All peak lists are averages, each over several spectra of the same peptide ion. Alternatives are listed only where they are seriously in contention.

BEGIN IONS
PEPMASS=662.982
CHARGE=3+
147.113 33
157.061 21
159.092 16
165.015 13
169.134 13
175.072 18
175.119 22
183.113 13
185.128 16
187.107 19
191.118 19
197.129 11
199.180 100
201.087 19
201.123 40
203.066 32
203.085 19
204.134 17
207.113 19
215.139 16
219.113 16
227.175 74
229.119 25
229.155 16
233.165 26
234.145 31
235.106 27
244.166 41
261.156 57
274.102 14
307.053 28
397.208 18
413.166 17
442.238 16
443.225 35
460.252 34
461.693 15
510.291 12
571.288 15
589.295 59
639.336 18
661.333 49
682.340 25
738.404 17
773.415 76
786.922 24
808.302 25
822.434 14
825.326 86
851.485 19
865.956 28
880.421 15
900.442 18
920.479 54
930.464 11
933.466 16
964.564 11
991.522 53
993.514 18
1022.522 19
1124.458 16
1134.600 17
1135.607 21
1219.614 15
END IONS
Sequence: LLYEC[Dioxidation]NPMAFLAEQAGGK
P(correct): 0.98
Runners-up: none in contention
Modified residues: dioxidation on C5; Molecular formula: C87H135N21O28S2; Residues the ladder does not order: Y3-N6, P7-M8, L11-A12, Q14-A15
Peak annotations: 199.180: a2, 773.415: y8, 227.175: b2, 589.295: y6, 261.156: y3, 920.479: y9, 991.522: y10, 443.225: y5-NH3, 460.252: y5, 147.113: y1, 187.107: y2-NH3, 204.134: y2, 1219.614: y12, 571.288: y6-H2O

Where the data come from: In terms of species, the sample is from Escherichia coli. Fragmentation type: HCD.